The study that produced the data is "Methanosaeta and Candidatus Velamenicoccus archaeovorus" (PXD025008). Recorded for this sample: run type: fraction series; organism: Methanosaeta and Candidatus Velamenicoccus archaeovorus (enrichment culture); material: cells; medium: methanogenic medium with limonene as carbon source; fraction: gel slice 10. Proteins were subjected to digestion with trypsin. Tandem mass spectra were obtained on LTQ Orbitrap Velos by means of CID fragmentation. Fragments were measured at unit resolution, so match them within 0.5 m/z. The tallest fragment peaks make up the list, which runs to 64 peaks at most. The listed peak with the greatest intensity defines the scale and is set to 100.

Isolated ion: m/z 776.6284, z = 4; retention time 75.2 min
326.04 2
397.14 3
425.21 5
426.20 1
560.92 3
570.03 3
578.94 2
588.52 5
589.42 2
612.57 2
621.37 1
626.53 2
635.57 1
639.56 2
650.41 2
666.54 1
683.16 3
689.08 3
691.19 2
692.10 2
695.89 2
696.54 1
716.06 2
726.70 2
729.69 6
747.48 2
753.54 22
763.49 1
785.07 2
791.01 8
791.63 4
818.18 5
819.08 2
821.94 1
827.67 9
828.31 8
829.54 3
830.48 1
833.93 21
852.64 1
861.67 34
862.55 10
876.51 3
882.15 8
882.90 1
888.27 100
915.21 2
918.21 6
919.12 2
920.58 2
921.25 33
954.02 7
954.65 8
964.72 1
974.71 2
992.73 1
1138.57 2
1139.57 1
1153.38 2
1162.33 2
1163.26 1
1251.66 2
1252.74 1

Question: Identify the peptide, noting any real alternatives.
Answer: EDVVYQLATHILSEEVTHEEMFENLK
Estimated probability: 0.99

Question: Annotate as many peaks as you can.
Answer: {"425.21": "b4-H2O", "426.20": "b4-H2O iso1", "639.56": "y10^2", "695.89": "y17^3", "753.54": "y12^2", "791.01": "b14-H2O^2 or y20^3", "818.18": "y13^2", "827.67": "y21-H2O^3", "861.67": "y14^2", "882.15": "y22-H2O^3 or y22-NH3^3", "921.25": "y23^3", "954.02": "y24^3", "1138.57": "b10-H2O", "1139.57": "b10-H2O iso1", "1162.33": "b20^2", "1251.66": "b11-H2O", "1252.74": "b11-H2O iso1"}

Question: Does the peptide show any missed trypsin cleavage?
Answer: Count: 0.

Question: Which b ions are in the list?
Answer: b20.

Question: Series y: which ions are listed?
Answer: y10, y12, y13, y14, y17, y23 and y24.